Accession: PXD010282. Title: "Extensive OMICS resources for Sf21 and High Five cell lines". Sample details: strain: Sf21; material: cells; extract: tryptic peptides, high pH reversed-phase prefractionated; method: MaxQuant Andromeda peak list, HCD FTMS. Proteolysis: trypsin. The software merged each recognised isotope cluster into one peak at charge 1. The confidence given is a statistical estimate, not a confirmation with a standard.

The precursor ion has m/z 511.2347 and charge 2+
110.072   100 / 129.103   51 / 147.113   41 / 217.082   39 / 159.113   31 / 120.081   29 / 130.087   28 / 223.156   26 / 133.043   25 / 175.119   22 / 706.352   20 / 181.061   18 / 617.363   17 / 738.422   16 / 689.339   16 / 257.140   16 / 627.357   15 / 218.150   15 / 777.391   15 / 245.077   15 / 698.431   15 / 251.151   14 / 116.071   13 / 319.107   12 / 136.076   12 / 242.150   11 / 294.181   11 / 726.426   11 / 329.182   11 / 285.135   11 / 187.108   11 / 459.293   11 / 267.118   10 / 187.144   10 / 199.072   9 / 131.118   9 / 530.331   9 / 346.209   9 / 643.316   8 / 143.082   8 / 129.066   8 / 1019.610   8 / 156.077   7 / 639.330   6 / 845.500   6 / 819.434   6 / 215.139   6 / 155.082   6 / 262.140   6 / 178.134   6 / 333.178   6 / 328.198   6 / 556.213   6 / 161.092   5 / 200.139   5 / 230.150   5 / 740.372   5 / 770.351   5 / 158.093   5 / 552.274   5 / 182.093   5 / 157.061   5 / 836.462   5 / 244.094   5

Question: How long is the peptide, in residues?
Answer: It contains 9 residues.

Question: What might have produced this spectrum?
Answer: DEC(cam)SALQAK
Conf.: near certain

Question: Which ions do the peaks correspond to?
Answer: y_1-H2O (129.103) | y_1-NH3 (130.087) | imm(C(cam)) (133.043) | y_1 (147.113) | y_2-H2O (200.139) | a_2 (217.082) | y_2 (218.150) | y_4^2 (230.150) | b_2 (245.077) | internal C(cam)SA (319.107) | y_3-H2O (328.198) | y_3-NH3 (329.182) | y_3 (346.209) | y_4 (459.293) | y_5 (530.331) | y_6 (617.363) | y_7 (777.391)

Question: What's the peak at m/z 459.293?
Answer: The peak at m/z 459.293 is assigned to y_4, which represents the last 4 residues (LQAK), charge 1+.